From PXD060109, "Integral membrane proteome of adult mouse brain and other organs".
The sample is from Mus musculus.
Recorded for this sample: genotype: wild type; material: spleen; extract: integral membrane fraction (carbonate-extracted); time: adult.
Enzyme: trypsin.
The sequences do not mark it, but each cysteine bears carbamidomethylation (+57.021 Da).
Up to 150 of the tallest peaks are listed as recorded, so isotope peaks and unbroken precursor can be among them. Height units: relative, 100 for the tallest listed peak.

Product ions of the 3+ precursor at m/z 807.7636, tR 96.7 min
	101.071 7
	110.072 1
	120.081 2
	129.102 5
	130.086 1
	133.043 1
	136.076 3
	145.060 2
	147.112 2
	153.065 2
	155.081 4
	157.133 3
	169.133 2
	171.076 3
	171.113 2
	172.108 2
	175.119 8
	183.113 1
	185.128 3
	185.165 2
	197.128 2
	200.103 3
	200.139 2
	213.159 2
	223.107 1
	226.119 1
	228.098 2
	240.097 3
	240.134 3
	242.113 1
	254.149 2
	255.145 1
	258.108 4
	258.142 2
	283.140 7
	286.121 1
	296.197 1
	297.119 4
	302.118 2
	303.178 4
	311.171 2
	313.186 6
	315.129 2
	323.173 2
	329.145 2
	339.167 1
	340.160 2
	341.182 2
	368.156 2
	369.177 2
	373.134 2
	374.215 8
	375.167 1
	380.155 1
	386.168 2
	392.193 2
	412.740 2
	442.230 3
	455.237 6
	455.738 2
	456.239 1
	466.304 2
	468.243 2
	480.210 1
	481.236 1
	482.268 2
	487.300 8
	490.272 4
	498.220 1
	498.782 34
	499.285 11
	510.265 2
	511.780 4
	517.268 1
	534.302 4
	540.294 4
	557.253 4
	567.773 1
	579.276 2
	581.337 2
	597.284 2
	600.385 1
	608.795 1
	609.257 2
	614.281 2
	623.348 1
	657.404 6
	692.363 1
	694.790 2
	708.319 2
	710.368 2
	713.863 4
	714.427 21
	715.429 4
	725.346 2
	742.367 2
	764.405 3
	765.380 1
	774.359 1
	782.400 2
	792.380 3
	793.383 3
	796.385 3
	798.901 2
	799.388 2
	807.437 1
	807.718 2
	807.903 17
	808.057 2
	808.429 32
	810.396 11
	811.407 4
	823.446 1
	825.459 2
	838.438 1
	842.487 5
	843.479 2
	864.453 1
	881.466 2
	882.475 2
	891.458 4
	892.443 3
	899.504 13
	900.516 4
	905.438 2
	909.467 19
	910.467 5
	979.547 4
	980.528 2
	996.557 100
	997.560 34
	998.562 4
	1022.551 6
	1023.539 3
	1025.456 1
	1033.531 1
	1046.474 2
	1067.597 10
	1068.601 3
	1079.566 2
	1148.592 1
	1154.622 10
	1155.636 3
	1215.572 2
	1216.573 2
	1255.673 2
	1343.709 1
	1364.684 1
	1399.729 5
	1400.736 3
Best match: LAQEDGPVVIGSTSAPGQGGILAQR
Estimated confidence: 99%
Elemental formula: C103H173N31O36
Error: +1.2 ppm
Cleavages seen: 22 of 24
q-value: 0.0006
Protein's organism: Mus musculus
Observed mass: 2420.269 Da
Order taken from the database: L1-A2, P7-V8
Assigned peaks:
101.071	Q immonium
145.060	internal-GS
155.081	internal-GP
157.133	a2
169.133	internal-PV-CO
171.113	internal-IG
172.108	internal-AQ-CO
175.119	y1
185.128	b2
185.165	internal-VI-CO
197.128	internal-PV
200.103	internal-AQ
213.159	internal-VI
226.119	internal-APG
240.097	internal-QE-H2O
254.149	internal-GPV
258.108	internal-QE
283.140	internal-PGQ
296.197	internal-PVV
303.178	y2
313.186	b3
329.145	internal-AQE
340.160	internal-PGQG
369.177	internal-DGPV
373.134	internal-QED
374.215	y3
442.230	b4
466.304	internal-PVVIG
487.300	y4
490.272	y10-NH3++
498.782	y10++
499.285	y10++ M+1
510.265	internal-PGQGGI
534.302	y11++
557.253	b5
600.385	y5
614.281	b6
657.404	y6
714.427	y7
715.429	y7 M+1
782.400	a8
792.380	b8-H2O
793.383	b8-NH3
810.396	b8
825.459	y8-NH3
842.487	y8
882.475	y9-NH3
891.458	b9-H2O
892.443	b9-NH3
899.504	y9
909.467	b9
910.467	b9 M+1
996.557	y10
997.560	y10 M+1
998.562	y10 M+2
1022.551	b10
1067.597	y11
1068.601	y11 M+1
1079.566	b11
1148.592	b12-H2O
1154.622	y12
1255.673	y13
1399.729	y15
1400.736	y15 M+1